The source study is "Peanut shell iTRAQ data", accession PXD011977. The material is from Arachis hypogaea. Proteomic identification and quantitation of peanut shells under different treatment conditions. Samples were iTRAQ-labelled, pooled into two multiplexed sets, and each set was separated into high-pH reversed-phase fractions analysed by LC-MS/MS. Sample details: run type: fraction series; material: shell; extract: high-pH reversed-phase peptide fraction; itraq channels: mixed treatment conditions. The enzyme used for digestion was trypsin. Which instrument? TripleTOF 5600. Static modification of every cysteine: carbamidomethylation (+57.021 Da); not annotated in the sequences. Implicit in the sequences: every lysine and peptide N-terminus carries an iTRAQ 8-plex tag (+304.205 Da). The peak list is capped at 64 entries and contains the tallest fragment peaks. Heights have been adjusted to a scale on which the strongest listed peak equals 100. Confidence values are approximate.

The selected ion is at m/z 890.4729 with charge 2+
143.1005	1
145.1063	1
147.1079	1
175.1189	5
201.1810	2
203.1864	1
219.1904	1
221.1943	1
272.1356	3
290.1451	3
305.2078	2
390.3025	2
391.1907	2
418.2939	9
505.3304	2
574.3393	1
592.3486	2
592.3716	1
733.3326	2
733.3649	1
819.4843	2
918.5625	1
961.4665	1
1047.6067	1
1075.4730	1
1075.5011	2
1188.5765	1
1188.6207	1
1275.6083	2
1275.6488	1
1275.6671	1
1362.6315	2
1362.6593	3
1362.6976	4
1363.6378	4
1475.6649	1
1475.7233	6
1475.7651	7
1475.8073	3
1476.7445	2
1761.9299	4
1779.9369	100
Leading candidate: LSSINVENVETN(deam)R
How sure: 98%
Precursor mass error: -0.3 ppm | Explained intensity: 73% | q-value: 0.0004 | From protein: Fructose-bisphosphate aldolase (Ahy_A07g032979, T2B9M0) | Location: 40-52 | Taxon: Arachis hypogaea | Precursor neutral mass: 1778.931 Da | Order taken from the database: N8-E10
What each peak is: y1 at 175.1189, y2-H2O at 272.1356, y2 at 290.1451, a1 at 390.3025, y3 at 391.1907, b1 at 418.2939, b2 at 505.3304, b3-H2O at 574.3393, b3 at 592.3716, b5 at 819.4843, b6 at 918.5625, y8 at 961.4665, b7 at 1047.6067, y9 at 1075.5011, y10 at 1188.5765, y11 at 1275.6083, y12 at 1362.6593, precursor at 1779.9369